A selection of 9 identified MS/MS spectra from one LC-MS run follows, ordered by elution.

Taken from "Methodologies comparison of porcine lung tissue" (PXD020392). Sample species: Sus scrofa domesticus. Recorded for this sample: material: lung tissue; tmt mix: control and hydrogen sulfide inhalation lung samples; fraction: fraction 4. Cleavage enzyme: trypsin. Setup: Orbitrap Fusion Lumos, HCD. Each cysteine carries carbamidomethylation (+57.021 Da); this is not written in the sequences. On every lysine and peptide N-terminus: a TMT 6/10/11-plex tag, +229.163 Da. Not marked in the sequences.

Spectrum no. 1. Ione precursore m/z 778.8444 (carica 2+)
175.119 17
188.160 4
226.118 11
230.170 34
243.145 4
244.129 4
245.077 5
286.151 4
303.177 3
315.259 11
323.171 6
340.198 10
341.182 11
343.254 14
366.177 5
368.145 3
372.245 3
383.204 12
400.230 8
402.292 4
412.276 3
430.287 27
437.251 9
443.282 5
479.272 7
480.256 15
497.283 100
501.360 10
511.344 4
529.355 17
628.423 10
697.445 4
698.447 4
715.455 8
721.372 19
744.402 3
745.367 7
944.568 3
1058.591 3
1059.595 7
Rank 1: AAAYDISEDEED
Confidence: probable
Modified residues: only the fixed ones
Cleavages seen: 3 of 11
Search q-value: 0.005
Fragment annotation: intact tag at 230.170, b5 at 721.372, y2-H2O at 245.077, b3 at 443.282, b2 at 372.245
Likely also present: LSVVSVEDPPQR (2+), giving y1 at 175.119, y2 at 303.177, y3 at 400.230, b2 at 430.287, y4 at 497.283, b3 at 529.355, b4 at 628.423, b5 at 715.455, b8 at 1058.591

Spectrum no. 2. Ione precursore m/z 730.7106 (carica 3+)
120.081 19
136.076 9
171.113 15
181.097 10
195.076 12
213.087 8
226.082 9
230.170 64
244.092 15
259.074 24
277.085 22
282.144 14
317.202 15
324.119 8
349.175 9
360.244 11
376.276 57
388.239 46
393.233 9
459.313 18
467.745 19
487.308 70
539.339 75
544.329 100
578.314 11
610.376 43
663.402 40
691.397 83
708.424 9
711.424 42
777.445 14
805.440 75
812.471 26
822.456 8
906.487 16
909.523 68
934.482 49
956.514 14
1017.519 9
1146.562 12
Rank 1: SAVGFNEM[Oxidation]EAPTTAYK
Confidence: secure
Modified residues: oxidation on M8
Cleavages seen: 13 of 15
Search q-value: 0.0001
Fragment annotation: b4 at 544.329, b5 at 691.397, y2 at 539.339, b6 at 805.440, b3 at 487.308, y6 at 909.523, intact tag at 230.170, y1 at 376.276, b7 at 934.482, b2 at 388.239, y3 at 610.376, y4 at 711.424, a5 at 663.402, y5 at 812.471, EM[Oxidation]-H2O internal at 259.074, EM[Oxidation] internal at 277.085, imm(F) at 120.081, a3 at 459.313, a7 at 906.487, NE internal at 244.092, AV internal at 171.113, b1 at 317.202, a6 at 777.445, b9-CH4SO at 1146.562, a2 at 360.244, b8-CH4SO at 1017.519, NE-H2O internal at 226.082, imm(Y) at 136.076

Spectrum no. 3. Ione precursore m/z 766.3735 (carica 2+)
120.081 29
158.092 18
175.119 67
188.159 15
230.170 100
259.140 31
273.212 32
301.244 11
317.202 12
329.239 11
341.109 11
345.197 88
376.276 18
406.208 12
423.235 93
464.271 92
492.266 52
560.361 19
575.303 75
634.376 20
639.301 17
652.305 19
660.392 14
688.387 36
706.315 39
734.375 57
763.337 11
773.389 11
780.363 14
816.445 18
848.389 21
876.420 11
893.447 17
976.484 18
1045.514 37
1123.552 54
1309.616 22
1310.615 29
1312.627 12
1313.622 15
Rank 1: DFM[Oxidation]IQGGDFTR
Confidence: secure
Modified residues: oxidation on M3
Cleavages seen: 7 of 10
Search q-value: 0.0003
Fragment annotation: intact tag at 230.170, y3 at 423.235, a2 at 464.271, b1 at 345.197, b3-CH4SO at 575.303, y1 at 175.119, b4-H2O at 734.375, y10-CH4SO at 1123.552, b2 at 492.266, b8-CH4SO at 1045.514, b4-CH4SO at 688.387, y2-NH3 at 259.140, imm(F) at 120.081, y6 at 652.305, y1-NH3 at 158.092, b7-H2O at 976.484, b5-CH4SO at 816.445, y8 at 893.447, b3 at 639.301, y7 at 780.363, a1 at 317.202, y3-NH3 at 406.208, y7-NH3 at 763.337, y8-NH3 at 876.420

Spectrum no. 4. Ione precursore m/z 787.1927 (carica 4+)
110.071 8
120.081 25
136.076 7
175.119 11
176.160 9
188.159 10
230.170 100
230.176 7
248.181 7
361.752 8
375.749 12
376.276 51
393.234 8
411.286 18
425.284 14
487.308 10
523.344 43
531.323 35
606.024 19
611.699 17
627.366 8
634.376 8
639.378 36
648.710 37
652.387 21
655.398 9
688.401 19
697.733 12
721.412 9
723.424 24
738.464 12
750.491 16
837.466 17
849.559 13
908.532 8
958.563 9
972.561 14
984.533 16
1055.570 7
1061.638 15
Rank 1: YKVPDGKPENQFAFNAEFK
Confidence: secure
Modified residues: only the fixed ones
Cleavages seen: 14 of 18
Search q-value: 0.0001
Fragment annotation: intact tag at 230.170, y1 at 376.276, y2 at 523.344, b11+++ at 648.710, b5++ at 531.323, imm(F) at 120.081, y4 at 723.424, y3 at 652.387, b10+++ at 606.024, y5 at 837.466, y6 at 984.533, b2 at 750.491, b5 at 1061.638, b3++ at 425.284, b11++ at 972.561, b3 at 849.559, b7++ at 738.464, b2++ at 375.749, b12+++ at 697.733, b13+++ at 721.412, b10++ at 908.532, PDGK internal at 627.366, b1 at 393.234, y3-H2O at 634.376, y7 at 1055.570, imm(Y) at 136.076

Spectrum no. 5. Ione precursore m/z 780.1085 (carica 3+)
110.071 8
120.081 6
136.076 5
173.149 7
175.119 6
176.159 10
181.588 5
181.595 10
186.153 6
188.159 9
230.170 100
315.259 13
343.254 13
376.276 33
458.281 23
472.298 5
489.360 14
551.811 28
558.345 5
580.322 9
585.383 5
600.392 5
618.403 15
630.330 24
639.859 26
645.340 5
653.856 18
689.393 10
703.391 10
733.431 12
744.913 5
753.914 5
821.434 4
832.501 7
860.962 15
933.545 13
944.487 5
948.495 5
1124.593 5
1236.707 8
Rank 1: IDGDKDGFVTVDELK
Confidence: secure
Modified residues: only the fixed ones
Cleavages seen: 12 of 14
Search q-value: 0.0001
Fragment annotation: intact tag at 230.170, y1 at 376.276, b6++ at 551.811, b4 at 630.330, b2 at 458.281, b8++ at 653.856, y3 at 618.403, b12++ at 860.962, y2 at 489.360, a1 at 315.259, y6 at 933.545, b1 at 343.254, y4 at 733.431, b9++ at 703.391, b7++ at 580.322, y9 at 1236.707, y5 at 832.501, imm(F) at 120.081, y3-H2O at 600.392, b10-H2O++ at 744.913, b10++ at 753.914, b8-NH3++ at 645.340

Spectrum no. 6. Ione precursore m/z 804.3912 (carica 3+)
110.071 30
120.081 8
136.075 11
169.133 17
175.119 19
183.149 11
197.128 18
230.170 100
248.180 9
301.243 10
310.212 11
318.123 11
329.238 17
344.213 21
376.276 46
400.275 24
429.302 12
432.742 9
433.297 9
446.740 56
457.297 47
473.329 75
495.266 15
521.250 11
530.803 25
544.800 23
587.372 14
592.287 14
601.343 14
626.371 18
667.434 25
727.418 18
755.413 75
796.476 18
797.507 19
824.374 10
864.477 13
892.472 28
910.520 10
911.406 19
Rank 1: NLPIENTTDCLSTMASVCR
Confidence: secure
Modified residues: only the fixed ones
Cleavages seen: 10 of 18
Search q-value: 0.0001
Fragment annotation: intact tag at 230.170, b2 at 457.297, b4 at 667.434, b1 at 344.213, y8 at 911.406, y1 at 175.119, b5 at 796.476, y5 at 592.287, a2 at 429.302, y4 at 521.250, y2-NH3 at 318.123, y7 at 824.374, b6 at 910.520
Likely also present: VAPEEHPVLLTEAPLNPK (3+), giving y1 at 376.276, b2 at 400.275, y2 at 473.329, y3 at 587.372, b4 at 626.371, b5 at 755.413, y5 at 797.507, b6 at 892.472

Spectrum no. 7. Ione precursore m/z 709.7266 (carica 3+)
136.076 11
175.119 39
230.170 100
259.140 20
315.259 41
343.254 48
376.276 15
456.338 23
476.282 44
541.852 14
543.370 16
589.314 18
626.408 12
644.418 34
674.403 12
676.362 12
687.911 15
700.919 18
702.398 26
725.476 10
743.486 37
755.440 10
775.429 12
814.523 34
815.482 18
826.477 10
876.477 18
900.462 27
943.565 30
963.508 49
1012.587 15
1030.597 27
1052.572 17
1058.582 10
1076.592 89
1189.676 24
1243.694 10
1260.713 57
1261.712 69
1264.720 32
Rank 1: NTSGLLYPPEAPELQIR
Confidence: probable
Modified residues: only the fixed ones
Cleavages seen: 7 of 16
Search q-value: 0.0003
Fragment annotation: intact tag at 230.170, y1 at 175.119, b5 at 702.398, b6 at 815.482, b4 at 589.314, y9 at 1052.572, a5 at 674.403, imm(Y) at 136.076, y6 at 755.440, y7 at 826.477
Likely also present: ILSTVAESITR (2+), giving b2 at 456.338, y4 at 476.282, b3 at 543.370, b4 at 644.418, y6 at 676.362, b5 at 743.486, y7 at 775.429, b6 at 814.523, y8 at 876.477, b7 at 943.565, y9 at 963.508, b8 at 1030.597, y10 at 1076.592

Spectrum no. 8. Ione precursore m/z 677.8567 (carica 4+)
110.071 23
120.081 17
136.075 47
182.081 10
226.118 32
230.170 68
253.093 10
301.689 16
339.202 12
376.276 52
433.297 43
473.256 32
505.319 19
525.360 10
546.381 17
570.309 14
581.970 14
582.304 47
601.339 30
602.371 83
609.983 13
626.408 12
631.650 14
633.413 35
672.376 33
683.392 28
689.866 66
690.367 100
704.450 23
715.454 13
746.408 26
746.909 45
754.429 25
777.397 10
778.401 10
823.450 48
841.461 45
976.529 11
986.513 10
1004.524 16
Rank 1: IEEAM[Oxidation]DGSETPQLFTVLPEK
Confidence: probable
Modified residues: oxidation on M5
Cleavages seen: 6 of 19
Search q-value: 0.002
Fragment annotation: y3 at 602.371, intact tag at 230.170, y1 at 376.276, b4 at 672.376, b3 at 601.339, y2 at 505.319, imm(F) at 120.081, y3++ at 301.689, y4 at 715.454, PQL internal at 339.202

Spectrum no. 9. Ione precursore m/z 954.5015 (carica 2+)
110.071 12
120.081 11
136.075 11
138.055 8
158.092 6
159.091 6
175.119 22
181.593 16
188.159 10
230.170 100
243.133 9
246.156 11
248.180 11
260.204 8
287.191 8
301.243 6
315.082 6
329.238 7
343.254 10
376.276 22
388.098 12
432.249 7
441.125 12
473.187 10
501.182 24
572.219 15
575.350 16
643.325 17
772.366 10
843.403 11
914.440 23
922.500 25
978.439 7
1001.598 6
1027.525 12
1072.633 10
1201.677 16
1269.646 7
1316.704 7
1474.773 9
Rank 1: GM[Oxidation]GTDEAAIIEILSSR
Confidence: secure
Modified residues: oxidation on M2
Cleavages seen: 9 of 15
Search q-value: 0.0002
Fragment annotation: intact tag at 230.170, prec-CH4SO++ at 922.500, b8-CH4SO at 914.440, y1 at 175.119, b5-CH4SO at 643.325, y11 at 1201.677, y5 at 575.350, b9-CH4SO at 1027.525, b7-CH4SO at 843.403, y10 at 1072.633, b6-CH4SO at 772.366, y14 at 1474.773, b1 at 287.191, b8 at 978.439, b11-CH4SO at 1269.646, y12 at 1316.704, y9 at 1001.598, y1-NH3 at 158.092